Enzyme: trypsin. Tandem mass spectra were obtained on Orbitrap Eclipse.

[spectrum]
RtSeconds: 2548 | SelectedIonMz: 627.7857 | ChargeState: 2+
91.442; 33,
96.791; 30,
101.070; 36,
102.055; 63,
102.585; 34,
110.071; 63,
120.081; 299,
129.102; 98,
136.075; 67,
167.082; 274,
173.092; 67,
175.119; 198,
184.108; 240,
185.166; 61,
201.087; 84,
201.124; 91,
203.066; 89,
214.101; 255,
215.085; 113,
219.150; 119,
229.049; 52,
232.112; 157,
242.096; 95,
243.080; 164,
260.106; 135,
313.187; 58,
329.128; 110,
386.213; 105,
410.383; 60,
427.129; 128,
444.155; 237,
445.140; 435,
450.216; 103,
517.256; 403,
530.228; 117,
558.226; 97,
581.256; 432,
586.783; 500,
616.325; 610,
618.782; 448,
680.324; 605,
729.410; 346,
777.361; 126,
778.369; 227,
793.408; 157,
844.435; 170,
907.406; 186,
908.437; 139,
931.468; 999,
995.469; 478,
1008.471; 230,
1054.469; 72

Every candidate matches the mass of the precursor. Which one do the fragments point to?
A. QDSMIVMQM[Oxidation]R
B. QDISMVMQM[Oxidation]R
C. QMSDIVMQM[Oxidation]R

Answer: C

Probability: 0.95
Not ruled out: QMSDIVM[Oxidation]QMR [0.05]
Peak labels (best match):
* 931.468 = y8-CH4SO
* 616.325 = y5-CH4SO
* 680.324 = y5
* 995.469 = y8
* 618.782 = p-H2O++
* 445.140 = b4-NH3
* 581.256 = y4
* 517.256 = y4-CH4SO
* 729.410 = y6-CH4SO
* 444.155 = b4-H2O
* 175.119 = y1
* 844.435 = y7-CH4SO
* 243.080 = b2-NH3
* 793.408 = y6
* 232.112 = a2
* 908.437 = y7
* 260.106 = b2
* 329.128 = b3-H2O
* 450.216 = y3
* 558.226 = b5-NH3
* 242.096 = b2-H2O
* 101.070 = a1